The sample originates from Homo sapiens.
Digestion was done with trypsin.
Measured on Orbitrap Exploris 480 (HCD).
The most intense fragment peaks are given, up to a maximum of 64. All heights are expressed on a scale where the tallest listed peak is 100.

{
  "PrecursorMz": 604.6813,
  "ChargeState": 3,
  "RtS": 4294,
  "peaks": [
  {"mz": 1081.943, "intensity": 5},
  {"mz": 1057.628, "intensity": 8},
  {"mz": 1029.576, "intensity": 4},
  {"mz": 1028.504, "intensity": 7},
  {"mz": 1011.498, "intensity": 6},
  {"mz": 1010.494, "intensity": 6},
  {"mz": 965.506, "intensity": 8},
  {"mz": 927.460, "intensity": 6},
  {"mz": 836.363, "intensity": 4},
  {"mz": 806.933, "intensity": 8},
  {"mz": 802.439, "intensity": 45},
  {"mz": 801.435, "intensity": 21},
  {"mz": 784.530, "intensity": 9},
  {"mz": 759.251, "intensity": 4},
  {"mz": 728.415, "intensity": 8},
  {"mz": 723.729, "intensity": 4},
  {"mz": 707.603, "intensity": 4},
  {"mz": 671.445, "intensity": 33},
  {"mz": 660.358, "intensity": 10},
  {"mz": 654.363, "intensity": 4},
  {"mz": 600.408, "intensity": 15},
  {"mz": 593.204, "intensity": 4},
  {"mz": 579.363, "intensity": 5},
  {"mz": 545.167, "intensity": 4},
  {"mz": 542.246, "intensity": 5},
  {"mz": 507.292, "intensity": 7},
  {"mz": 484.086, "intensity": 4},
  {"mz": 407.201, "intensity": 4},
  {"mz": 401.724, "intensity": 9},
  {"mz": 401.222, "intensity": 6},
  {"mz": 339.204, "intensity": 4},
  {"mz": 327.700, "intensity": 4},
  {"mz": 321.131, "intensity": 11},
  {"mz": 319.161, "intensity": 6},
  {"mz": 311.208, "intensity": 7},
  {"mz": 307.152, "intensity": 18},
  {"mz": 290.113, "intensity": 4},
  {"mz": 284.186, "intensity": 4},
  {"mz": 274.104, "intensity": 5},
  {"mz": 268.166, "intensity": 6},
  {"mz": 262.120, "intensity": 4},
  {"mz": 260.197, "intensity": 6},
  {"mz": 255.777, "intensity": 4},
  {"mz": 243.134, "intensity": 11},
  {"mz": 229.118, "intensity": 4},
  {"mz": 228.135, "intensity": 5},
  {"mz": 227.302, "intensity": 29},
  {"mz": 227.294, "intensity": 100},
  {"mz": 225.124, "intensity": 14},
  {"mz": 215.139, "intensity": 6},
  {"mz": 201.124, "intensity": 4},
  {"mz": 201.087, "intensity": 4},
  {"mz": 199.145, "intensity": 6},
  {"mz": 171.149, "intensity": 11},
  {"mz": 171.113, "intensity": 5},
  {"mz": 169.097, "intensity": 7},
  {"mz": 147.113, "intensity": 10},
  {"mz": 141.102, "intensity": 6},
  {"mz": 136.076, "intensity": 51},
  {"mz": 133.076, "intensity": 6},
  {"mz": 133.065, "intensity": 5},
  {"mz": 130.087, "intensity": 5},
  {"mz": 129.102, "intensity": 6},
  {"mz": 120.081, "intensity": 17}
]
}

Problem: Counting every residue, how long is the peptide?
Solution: Length: 18 residues.

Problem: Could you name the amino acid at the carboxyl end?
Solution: K, that is, lysine.

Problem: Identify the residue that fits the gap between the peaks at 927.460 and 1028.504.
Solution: It works out to 101.044, which fits threonine (T) (residue mass 101.048).

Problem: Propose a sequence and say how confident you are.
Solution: {"IGPAPAFTGDTIALNIIK": "99%"}

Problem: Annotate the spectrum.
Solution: 671.45 -> y6, 120.08 -> immonium F, 600.41 -> y5, 147.11 -> y1, 784.53 -> y7, 1057.63 -> y10, 728.42 -> y14-H2O²⁺, 507.29 -> b6, 1028.50 -> b11, 311.21 -> a4, 927.46 -> b10, 268.17 -> b3, 1011.50 -> b11-H2O 13C, 129.10 -> y1-H2O, 1010.49 -> b11-H2O, 260.20 -> y2, 130.09 -> y1-NH3, 171.11 -> b2, 274.10 -> internal TGD, 654.36 -> b7, 339.20 -> b4

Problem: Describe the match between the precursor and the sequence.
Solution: With a calculated m/z of 604.6804, the error comes to +1.5 ppm.

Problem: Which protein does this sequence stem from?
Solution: Fibulin-2 (FBLN2, P98095), residues 1106 to 1123.

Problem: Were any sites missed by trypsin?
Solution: There are none.